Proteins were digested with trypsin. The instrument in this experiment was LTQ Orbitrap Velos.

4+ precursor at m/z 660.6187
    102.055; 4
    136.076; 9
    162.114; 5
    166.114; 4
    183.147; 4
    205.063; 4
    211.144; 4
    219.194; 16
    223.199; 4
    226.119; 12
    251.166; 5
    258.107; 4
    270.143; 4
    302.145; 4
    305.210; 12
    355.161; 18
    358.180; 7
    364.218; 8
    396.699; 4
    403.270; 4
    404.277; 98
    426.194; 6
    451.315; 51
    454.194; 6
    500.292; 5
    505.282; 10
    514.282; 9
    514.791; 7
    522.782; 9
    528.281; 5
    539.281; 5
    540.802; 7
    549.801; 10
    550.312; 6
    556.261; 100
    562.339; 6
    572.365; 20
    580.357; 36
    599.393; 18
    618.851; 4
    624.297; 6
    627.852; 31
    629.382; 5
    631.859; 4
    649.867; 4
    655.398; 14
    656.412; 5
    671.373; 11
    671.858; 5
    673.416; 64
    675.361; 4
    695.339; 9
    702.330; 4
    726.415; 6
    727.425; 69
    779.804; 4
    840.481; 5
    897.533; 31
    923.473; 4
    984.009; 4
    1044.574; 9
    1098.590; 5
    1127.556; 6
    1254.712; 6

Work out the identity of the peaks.
E immonium at 102.055, int. PL-CO at 183.147, int. M[Oxidation]G at 205.063, int. PL at 211.144, int. PQ at 226.119, int. QE at 258.107, int. PAT at 270.143, whole tag at 305.210, int. PQE at 355.161, int. PLM[Oxidation] at 358.180, y3++ at 364.218, b1 at 404.277, int. PQEA at 426.194, y1 at 451.315, y6-NH3++ at 514.282, y6++ at 522.782, int. PLM[Oxidation]GL at 528.281, int. PQEAL at 539.281, y2-H2O at 562.339, b3 at 572.365, y2 at 580.357, y8-H2O++ at 618.851, int. PATPQE at 624.297, y8++ at 627.852, b4-H2O at 655.398, y9++ at 671.373, b4 at 673.416, y3 at 727.425, y5 at 897.533, y15++ at 984.009, y6 at 1044.574, b8 at 1098.590, y8 at 1254.712

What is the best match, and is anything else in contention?
[iTRAQ8plex]-VPATPQEALSSPLM[Oxidation]GLFEK[iTRAQ8plex]
Confidence in the match: 0.99